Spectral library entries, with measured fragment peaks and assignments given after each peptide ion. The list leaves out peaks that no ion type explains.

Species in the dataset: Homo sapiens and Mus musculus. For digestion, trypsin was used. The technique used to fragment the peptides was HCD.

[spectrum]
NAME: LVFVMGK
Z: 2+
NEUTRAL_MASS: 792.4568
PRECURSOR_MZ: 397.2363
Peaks
peak 120.081 / 23 "imm. F"
peak 129.102 / 22 "y1-H2O"
peak 130.086 / 12 "y1-NH3"
peak 147.113 / 22 "y1"
peak 185.165 / 100 "a2"
peak 186.124 / 6 "y2-H2O"
peak 204.134 / 41 "y2"
peak 213.160 / 13 "b2"
peak 219.149 / 22 "internal VF-CO"
peak 231.116 / 3 "internal VM"
peak 247.145 / 21 "internal VF"
peak 335.175 / 61 "y3"
peak 346.212 / 4 "internal VFV"
peak 378.182 / 3 "internal FVM"
peak 434.244 / 19 "y4"
peak 581.312 / 66 "y5"
peak 680.379 / 17 "y6"
Confidence in the match: 0.99

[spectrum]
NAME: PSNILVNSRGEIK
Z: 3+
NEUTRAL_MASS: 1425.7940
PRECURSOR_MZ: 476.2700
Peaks
peak 129.102 / 76 "y1-H2O"
peak 130.086 / 55 "y1-NH3"
peak 147.113 / 95 "y1"
peak 157.097 / 70 "a2"
peak 185.092 / 53 "b2"
peak 200.139 / 40 "internal NI-CO"
peak 202.082 / 91 "internal SN"
peak 228.134 / 22 "internal NI"
peak 260.196 / 60 "y2"
peak 281.124 / 18 "b3-H2O"
peak 299.134 / 43 "b3"
peak 315.166 / 46 "internal SNI"
peak 412.218 / 23 "b4"
peak 451.756 / 23 "y8(2+)"
peak 508.298 / 50 "y9(2+)"
peak 564.841 / 28 "y10(2+)"
peak 621.861 / 34 "y11(2+)"
peak 665.377 / 86 "y12(2+)"
peak 803.437 / 75 "y7"
peak 902.505 / 100 "y8"
peak 1015.587 / 96 "y9"
Confidence in the match: 0.95

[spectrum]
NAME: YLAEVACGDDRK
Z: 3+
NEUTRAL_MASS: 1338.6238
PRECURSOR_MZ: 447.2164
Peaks
peak 136.075 / 100 "imm. Y"
peak 143.118 / 3 "internal VA-CO"
peak 152.110 / 2 "y2(2+)"
peak 157.133 / 5 "internal LA-CO"
peak 171.113 / 4 "internal VA"
peak 173.092 / 14 "internal AE-CO"
peak 185.128 / 7 "internal LA"
peak 201.087 / 35 "internal AE"
peak 229.118 / 2 "internal EV"
peak 249.159 / 40 "a2"
peak 277.154 / 10 "b2"
peak 282.144 / 2 "internal AEV-H2O"
peak 300.155 / 10 "internal AEV"
peak 303.213 / 6 "y2"
peak 314.171 / 6 "internal LAE"
peak 347.155 / 6 "y6(2+)"
peak 382.669 / 8 "y7(2+)"
peak 418.242 / 10 "y3"
peak 432.205 / 9 "y8(2+)"
peak 477.235 / 2 "b4"
peak 487.718 / 5 "y9-H2O(2+)"
peak 496.727 / 4 "y9(2+)"
peak 532.245 / 7 "y10(2+)"
peak 533.263 / 4 "y4"
peak 588.789 / 2 "y11(2+)"
peak 590.288 / 12 "y5"
peak 693.298 / 29 "y6"
peak 746.323 / 3 "y7-H2O"
peak 764.335 / 43 "y7"
peak 863.403 / 19 "y8"
peak 992.451 / 4 "y9"
Confidence in the match: 0.99